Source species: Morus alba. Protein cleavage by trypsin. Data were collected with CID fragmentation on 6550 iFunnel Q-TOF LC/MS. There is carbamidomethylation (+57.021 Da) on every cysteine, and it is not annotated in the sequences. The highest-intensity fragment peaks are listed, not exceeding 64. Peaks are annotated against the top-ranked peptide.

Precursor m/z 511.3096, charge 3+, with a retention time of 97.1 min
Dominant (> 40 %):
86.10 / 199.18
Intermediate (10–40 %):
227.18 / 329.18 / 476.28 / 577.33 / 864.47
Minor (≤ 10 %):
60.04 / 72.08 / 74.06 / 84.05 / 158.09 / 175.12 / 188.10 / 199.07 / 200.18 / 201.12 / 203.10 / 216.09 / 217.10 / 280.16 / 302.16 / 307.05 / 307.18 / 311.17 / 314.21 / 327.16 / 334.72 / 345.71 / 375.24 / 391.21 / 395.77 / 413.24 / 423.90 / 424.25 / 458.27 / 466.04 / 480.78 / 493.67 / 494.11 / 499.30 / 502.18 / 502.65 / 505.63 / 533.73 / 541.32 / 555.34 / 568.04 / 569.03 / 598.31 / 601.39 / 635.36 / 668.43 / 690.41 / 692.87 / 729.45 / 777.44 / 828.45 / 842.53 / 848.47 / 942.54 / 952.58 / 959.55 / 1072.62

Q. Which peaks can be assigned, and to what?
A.
175.12 y(1)+
375.24 y(3)+
476.28 y(4)+
577.33 y(5)+
690.41 y(6)+
345.71 y(6)++
777.44 y(7)+
864.47 y(8)+
227.18 b(2)+
314.21 b(3)+
555.34 b(5)+
668.43 b(6)+
458.27 y(4)-H2O+
280.16 y(5)-H2O++
959.55 y(9)-H2O+
1072.62 y(10)-H2O+
424.25 b(4)-H2O+
199.18 a(2)+
505.63 precursor-NH3+++
201.12 IS internal
203.10 TT internal
329.18 ISQ internal
60.04 imm(S)
74.06 imm(T)
86.10 imm(L/I)

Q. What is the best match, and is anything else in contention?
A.
* LISQIISSLTTSLR, 0.99

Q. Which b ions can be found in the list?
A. b2, b3, b5 and b6.

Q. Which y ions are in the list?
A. y1, y3, y4, y5, y6, y7 and y8.

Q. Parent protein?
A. Tubulin alpha chain (L484_019089, W9SLL4, Morus notabilis), residues 230 to 243.